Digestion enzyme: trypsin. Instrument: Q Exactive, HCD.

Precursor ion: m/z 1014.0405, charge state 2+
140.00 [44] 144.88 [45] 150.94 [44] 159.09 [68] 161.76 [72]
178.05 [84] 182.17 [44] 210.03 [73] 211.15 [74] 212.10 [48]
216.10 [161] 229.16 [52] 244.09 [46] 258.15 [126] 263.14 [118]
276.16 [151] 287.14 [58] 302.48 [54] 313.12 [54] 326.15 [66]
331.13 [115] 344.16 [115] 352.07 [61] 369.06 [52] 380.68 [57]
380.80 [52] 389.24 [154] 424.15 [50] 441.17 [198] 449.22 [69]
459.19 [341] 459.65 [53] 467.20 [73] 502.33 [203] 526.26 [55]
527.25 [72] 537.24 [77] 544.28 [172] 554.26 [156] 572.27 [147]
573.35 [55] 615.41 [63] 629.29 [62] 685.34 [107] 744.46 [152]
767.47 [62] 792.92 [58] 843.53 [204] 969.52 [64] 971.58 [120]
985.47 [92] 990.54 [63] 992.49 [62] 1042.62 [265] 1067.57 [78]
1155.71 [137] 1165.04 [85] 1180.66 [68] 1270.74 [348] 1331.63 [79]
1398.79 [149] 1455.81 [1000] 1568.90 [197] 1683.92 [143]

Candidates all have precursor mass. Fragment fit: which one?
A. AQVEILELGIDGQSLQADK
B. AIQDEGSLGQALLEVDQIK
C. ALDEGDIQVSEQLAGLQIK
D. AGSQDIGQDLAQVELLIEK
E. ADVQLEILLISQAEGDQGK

D fits best.

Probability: 0.99
Assigned peaks: 216.10 [b(3)] | 244.09 [int. QD] | 258.15 [y(2)-H2O] | 276.16 [y(2)] | 313.12 [int. SQD-H2O] | 326.15 [b(4)-H2O] | 331.13 [int. SQD] | 344.16 [b(4)] | 389.24 [y(3)] | 441.17 [b(5)-H2O] | 459.19 [b(5)] | 502.33 [y(4)] | 544.28 [a(6)] | 554.26 [b(6)-H2O] | 572.27 [b(6)] | 615.41 [y(5)] | 629.29 [b(7)] | 744.46 [y(6)] | 843.53 [y(7)] | 969.52 [y(18)-H2O++] | 971.58 [y(8)] | 985.47 [b(10)] | 1042.62 [y(9)] | 1155.71 [y(10)] | 1270.74 [y(11)] | 1398.79 [y(12)] | 1455.81 [y(13)] | 1568.90 [y(14)] | 1683.92 [y(15)]